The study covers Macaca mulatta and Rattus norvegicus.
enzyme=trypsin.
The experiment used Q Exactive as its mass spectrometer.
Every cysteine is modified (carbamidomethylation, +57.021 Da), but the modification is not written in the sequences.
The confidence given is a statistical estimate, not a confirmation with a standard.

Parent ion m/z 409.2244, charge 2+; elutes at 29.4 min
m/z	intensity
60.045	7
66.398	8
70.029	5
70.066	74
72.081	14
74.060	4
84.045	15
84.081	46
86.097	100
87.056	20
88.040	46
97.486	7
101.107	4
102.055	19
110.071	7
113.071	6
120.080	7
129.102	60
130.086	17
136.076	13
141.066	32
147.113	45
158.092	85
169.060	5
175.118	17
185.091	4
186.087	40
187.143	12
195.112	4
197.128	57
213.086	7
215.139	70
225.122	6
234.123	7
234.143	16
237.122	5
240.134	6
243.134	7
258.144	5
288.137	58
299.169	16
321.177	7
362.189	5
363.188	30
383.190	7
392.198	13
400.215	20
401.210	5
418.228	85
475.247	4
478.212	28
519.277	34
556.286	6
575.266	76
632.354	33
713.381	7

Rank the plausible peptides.
1. NALTPSSK (confidence 0.99)

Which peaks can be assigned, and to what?
60.045 (imm(S)), 70.066 (imm(P)), 74.060 (imm(T)), 84.081 (imm(K-NH3)), 86.097 (imm(L/I)), 87.056 (a1), 101.107 (imm(K)), 129.102 (y1-H2O), 130.086 (y1-NH3), 147.113 (y1), 158.092 (a2), 169.060 (b2-NH3), 185.091 (int(PS)), 186.087 (b2), 187.143 (int(LT-CO)), 197.128 (int(LT-H2O)), 215.139 (int(LT)), 234.143 (y2), 299.169 (b3), 321.177 (y3), 383.190 (b4-NH3), 400.215 (b4), 401.210 (y4-NH3), 418.228 (y4), 519.277 (y5), 632.354 (y6)

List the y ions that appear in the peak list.
y1, y2, y3, y4, y5 and y6.